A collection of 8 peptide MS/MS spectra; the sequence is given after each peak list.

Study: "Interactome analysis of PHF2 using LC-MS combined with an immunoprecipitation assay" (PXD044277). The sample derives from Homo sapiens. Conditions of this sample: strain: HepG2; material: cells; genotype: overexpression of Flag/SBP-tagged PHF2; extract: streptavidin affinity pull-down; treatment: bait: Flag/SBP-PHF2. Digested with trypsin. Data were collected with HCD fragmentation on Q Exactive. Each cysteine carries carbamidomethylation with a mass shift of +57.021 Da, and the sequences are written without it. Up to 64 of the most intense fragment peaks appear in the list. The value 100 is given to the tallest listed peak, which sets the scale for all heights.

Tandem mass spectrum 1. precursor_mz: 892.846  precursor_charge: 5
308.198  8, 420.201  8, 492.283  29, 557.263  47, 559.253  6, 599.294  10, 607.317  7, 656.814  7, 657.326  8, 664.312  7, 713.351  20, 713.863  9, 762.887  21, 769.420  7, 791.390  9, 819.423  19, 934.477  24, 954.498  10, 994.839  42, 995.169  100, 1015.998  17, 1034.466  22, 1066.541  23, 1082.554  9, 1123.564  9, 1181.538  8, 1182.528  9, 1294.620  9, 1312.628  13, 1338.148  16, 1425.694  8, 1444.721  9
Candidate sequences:
1) LWESMSTQAFLPSPPLPSDMLTYTELVLDDQGQLVHMNR - 90%
Elemental formula: C198H307N49O62S3
Cleavages seen: 18 of 38
Taxon: Homo sapiens
Measured neutral mass: 4459.194 Da
Fragment matches:
PPL internal 308.198
y3+ 420.201
PSPPL internal 492.283
y4+ 557.263
y10++ 599.294
y11++ 656.814
y12++ 713.351
y13++ 762.887
y6+ 769.420
y14++ 819.423
y16++ 934.477
y8+ 954.498
y26+++ 994.839
y26+++ M+1 995.169
y17++ 1015.998
b9+ 1034.466
y18++ 1066.541
y9+ 1082.554
b10+ 1181.538
b11+ 1294.620
y11+ 1312.628
y23++ 1338.148
y12+ 1425.694

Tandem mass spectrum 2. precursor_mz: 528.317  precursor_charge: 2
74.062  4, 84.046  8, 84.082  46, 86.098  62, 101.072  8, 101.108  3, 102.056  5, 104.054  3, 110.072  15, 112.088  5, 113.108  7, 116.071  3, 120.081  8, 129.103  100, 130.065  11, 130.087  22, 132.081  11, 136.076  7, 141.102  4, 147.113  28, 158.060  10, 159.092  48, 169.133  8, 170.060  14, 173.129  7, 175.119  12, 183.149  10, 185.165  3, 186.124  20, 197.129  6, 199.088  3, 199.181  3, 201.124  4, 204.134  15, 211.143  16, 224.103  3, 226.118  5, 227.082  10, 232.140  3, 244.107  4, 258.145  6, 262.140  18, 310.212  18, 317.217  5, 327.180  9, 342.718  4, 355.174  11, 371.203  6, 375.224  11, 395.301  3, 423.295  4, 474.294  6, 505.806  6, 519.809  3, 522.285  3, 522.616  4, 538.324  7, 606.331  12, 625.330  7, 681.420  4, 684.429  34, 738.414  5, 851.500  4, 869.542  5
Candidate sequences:
1) WGKPLVIDK - 99%
Elemental formula: C51H82N12O12
Cleavages seen: 7 of 8
Taxon: Homo sapiens
Measured neutral mass: 1054.619 Da
Fragment matches:
imm. K-NH3 84.082
imm. L/I 86.098
imm. K 101.108
y1-H2O+ 129.103
y1-NH3+ 130.087
y1+ 147.113
imm. W 159.092
b2+ 244.107
y2+ 262.140
PLV internal 310.212
y6++ 342.718
b3-NH3+ 355.174
y3+ 375.224
PLVI internal 423.295
y4+ 474.294
PLVID internal 538.324
y6+ 684.429
y8+ 869.542

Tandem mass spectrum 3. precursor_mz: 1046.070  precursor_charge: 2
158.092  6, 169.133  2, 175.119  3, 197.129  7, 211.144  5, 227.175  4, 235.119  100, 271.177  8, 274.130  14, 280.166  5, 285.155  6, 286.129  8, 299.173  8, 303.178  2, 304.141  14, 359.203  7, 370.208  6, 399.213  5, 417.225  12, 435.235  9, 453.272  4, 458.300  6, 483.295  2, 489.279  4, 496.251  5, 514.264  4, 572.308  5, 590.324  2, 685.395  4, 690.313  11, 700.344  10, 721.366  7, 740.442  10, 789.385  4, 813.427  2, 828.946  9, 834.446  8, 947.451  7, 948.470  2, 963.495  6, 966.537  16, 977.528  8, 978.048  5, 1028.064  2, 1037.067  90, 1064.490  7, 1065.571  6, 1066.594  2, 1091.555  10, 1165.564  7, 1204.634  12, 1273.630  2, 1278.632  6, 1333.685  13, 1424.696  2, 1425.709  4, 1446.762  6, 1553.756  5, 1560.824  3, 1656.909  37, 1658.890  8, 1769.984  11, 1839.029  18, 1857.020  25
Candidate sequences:
1) HPSLPLLELQEIMTSVAGR - 99%
Elemental formula: C92H155N25O28S
Cleavages seen: 15 of 18
Taxon: Homo sapiens
Measured neutral mass: 2090.125 Da
Fragment matches:
y1-NH3+ 158.092
y1+ 175.119
LP internal 211.144
LL internal 227.175
b2+ 235.119
y3+ 303.178
b3-H2O+ 304.141
b4-H2O+ 417.225
b4+ 435.235
PLLE internal 453.272
y5+ 489.279
y6-H2O+ 572.308
y6+ 590.324
y7+ 721.366
b7-H2O+ 740.442
y15++ 828.946
y8+ 834.446
y9+ 963.495
y18++ 977.528
precursor-H2O++ 1037.067
y10+ 1091.555
y11+ 1204.634
y12+ 1333.685
y13+ 1446.762
y15+ 1656.909
y16+ 1769.984
y17-H2O+ 1839.029
y17+ 1857.020

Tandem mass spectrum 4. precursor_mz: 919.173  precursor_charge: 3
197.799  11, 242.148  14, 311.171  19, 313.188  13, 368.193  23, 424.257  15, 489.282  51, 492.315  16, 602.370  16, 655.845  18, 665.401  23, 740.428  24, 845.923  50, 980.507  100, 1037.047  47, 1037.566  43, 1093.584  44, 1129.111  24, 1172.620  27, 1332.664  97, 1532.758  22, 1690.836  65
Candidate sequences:
1) GALGSIALLGLVGTTVCSAFQHLGWVK - 90%
Elemental formula: C126H203N33O34S
Cleavages seen: 11 of 26
Taxon: Homo sapiens
Measured neutral mass: 2754.497 Da
Fragment matches:
b3+ 242.148
b5-H2O+ 368.193
y4+ 489.282
y5+ 602.370
b8-H2O+ 665.401
y15++ 845.923
y18++ 980.507
y19++ 1037.047
y20++ 1093.584
y21++ 1129.111
y10+ 1172.620
y11+ 1332.664
y13+ 1532.758
y15+ 1690.836

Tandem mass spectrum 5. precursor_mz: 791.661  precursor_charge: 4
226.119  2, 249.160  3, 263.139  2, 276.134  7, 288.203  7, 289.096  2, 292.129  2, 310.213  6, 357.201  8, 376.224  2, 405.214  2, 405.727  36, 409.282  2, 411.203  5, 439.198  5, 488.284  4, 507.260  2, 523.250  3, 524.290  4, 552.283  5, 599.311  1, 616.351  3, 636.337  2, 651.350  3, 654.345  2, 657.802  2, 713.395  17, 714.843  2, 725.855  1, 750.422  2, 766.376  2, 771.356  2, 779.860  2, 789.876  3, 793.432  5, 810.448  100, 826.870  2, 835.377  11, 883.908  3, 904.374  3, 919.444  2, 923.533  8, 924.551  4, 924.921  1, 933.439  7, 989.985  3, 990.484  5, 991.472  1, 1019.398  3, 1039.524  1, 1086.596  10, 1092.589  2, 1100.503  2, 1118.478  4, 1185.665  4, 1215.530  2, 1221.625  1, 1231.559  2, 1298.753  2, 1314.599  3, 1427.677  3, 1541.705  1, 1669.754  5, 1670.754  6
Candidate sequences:
1) FGAYIVDGLRECCQPVLVYIPPQAELR - 99%
Elemental formula: C143H223N37O40S2
Cleavages seen: 18 of 26
Taxon: Homo sapiens
Measured neutral mass: 3162.615 Da
Fragment matches:
QP internal 226.119
VY internal 263.139
b3+ 276.134
y2+ 288.203
CQ internal 289.096
GAY internal 292.129
PVL internal 310.213
y6++ 357.201
YIV internal 376.224
GAYI internal 405.214
y7++ 405.727
PVLV internal 409.282
a4+ 411.203
b4+ 439.198
y4+ 488.284
PPQAE internal 523.250
a5+ 524.290
b5+ 552.283
y5-NH3+ 599.311
PPQAEL internal 636.337
b6+ 651.350
y6+ 713.395
b7+ 766.376
b13++ 771.356
y7-NH3+ 793.432
y7+ 810.448
b14-NH3++ 826.870
b14++ 835.377
b15++ 883.908
y8+ 923.533
b16-NH3++ 924.921
b16++ 933.439
b17++ 989.985
b17++ M+1 990.484
b18++ 1039.524
y9+ 1086.596
b10+ 1092.589
y10+ 1185.665
b11+ 1221.625
y11+ 1298.753
b13+ 1541.705
b14+ 1669.754
b14+ M+1 1670.754

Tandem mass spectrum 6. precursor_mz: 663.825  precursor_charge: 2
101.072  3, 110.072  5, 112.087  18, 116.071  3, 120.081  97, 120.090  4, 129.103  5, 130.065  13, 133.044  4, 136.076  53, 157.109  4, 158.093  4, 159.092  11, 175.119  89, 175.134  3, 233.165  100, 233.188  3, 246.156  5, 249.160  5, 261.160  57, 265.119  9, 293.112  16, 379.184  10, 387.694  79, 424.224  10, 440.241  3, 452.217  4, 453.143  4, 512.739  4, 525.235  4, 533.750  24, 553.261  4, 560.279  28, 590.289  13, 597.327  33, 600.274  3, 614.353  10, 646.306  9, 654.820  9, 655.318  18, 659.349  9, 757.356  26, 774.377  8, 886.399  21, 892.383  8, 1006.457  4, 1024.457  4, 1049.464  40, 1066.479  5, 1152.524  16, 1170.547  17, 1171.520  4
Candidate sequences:
1) FLYECPWRR - 98%
Elemental formula: C62H87N17O14S
Cleavages seen: 6 of 8
Taxon: Homo sapiens
Measured neutral mass: 1325.635 Da
Fragment matches:
imm. R-NH3 112.087
imm. F 120.081
imm. C(cam) 133.044
imm. Y 136.076
y1-H2O+ 157.109
y1-NH3+ 158.093
imm. W 159.092
y1+ 175.119
a2+ 233.165
b2+ 261.160
YE-CO internal 265.119
YE internal 293.112
y5-NH3++ 379.184
y5++ 387.694
b3+ 424.224
PWR internal 440.241
y6++ 452.217
YEC internal 453.143
y7-NH3++ 525.235
y7++ 533.750
b4+ 553.261
y8++ 590.289
y4-NH3+ 597.327
CPWR internal 600.274
y4+ 614.353
precursor-H2O++ 654.820
precursor-NH3++ 655.318
y5-NH3+ 757.356
y5+ 774.377
y6-NH3+ 886.399
y7-NH3+ 1049.464
y7+ 1066.479
b8+ 1152.524

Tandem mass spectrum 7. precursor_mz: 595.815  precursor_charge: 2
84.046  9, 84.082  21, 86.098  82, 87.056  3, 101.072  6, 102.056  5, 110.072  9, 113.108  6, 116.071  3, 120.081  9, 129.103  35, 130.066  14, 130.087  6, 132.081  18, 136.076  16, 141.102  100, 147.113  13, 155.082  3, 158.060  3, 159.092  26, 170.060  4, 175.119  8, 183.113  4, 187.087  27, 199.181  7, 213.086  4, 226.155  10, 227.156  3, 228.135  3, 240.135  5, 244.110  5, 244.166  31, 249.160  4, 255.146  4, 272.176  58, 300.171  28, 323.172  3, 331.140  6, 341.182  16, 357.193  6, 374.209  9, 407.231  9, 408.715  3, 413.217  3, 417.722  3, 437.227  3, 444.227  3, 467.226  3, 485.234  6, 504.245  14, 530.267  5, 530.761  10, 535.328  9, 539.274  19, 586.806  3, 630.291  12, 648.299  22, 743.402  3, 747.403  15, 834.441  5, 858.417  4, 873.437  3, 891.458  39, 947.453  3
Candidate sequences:
1) LWGSPDKYPK - 99%
Elemental formula: C57H83N13O15
Cleavages seen: 8 of 9
Taxon: Homo sapiens
Measured neutral mass: 1189.615 Da
Fragment matches:
imm. K-NH3 84.082
imm. L/I 86.098
y1-H2O+ 129.103
y1-NH3+ 130.087
imm. Y 136.076
y1+ 147.113
imm. W 159.092
PD internal 213.086
y2-H2O+ 226.155
y2-H2O+ M+1 227.156
WG internal 244.110
y2+ 244.166
a2+ 272.176
b2+ 300.171
WGS internal 331.140
PDK internal 341.182
b3+ 357.193
y6++ 374.209
y3+ 407.231
y7-H2O++ 408.715
y7++ 417.722
y8-H2O++ 437.227
b4+ 444.227
PDKY internal 504.245
y9-H2O++ 530.267
y9-NH3++ 530.761
y4+ 535.328
y9++ 539.274
precursor-H2O++ 586.806
y6+ 747.403
y7+ 834.441
y8-H2O+ 873.437
y8+ 891.458
b8+ 947.453

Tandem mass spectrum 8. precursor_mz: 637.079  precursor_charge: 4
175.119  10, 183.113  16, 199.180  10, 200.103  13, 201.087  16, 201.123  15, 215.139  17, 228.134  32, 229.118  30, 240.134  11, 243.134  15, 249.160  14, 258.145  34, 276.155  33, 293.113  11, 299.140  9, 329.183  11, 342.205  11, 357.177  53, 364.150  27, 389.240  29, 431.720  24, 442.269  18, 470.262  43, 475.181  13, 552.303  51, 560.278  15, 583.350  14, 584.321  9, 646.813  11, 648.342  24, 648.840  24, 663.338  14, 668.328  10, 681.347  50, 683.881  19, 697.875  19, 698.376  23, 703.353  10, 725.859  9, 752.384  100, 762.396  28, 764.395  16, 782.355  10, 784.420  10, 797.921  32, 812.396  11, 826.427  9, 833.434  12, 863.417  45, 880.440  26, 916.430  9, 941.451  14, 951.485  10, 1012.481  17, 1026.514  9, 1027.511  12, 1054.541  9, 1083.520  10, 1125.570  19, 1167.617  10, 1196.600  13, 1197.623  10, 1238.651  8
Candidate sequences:
1) GAVEIIFKGHENVEAAQAEYIEK - 99%
Elemental formula: C114H177N29O37
Cleavages seen: 14 of 22
Taxon: Homo sapiens
Measured neutral mass: 2544.287 Da
Fragment matches:
AQ internal 200.103
EA internal 201.087
VE-CO internal 201.123
EI-CO internal 215.139
b3+ 228.134
VE internal 229.118
EI internal 243.134
y2-H2O+ 258.145
y2+ 276.155
EY internal 293.113
a4+ 329.183
VEI internal 342.205
b4+ 357.177
AEY internal 364.150
y3+ 389.240
y7-H2O++ 431.720
a5+ 442.269
b5+ 470.262
y4+ 552.303
b6+ 583.350
b12++ 648.342
b12++ M+1 648.840
y5-H2O+ 663.338
y5+ 681.347
b13++ 697.875
b13++ M+1 698.376
y6+ 752.384
b14++ 762.396
b15++ 797.921
b16++ 833.434
y7-NH3+ 863.417
y7+ 880.440
y8+ 951.485